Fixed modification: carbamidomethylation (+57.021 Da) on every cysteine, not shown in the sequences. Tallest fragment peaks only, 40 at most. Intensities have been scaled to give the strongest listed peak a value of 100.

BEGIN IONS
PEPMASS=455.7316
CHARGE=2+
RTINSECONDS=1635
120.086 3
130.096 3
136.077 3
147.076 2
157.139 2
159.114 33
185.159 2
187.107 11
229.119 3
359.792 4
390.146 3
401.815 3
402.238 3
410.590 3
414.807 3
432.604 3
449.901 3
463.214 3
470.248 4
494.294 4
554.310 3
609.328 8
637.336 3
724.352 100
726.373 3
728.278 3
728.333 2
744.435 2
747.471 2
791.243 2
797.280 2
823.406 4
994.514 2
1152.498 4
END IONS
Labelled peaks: 724.352 -> y6, 159.114 -> a2, 187.107 -> b2, 609.328 -> y5, 494.294 -> y4, 823.406 -> y7, 463.214 -> int. DFLS
Candidate peptides:
1) SVDDFLSK | fairly confident, 95%
Modifications: none | Chemical formula: C40H63N9O15 | Calculated mass: 909.4444 Da | Explained intensity: 71% | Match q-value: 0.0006 | Residues whose order the peaks leave open: F5-K8

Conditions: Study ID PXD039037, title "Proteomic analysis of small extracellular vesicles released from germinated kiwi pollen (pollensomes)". Species sampled: Actinidia chinensis. Recorded for this sample: material: extracellular vesicles from pollen; treatment: germinated pollen; medium: germination medium (10% sucrose, boric acid, calcium nitrate). The digestion used trypsin. Which instrument? TripleTOF 6600.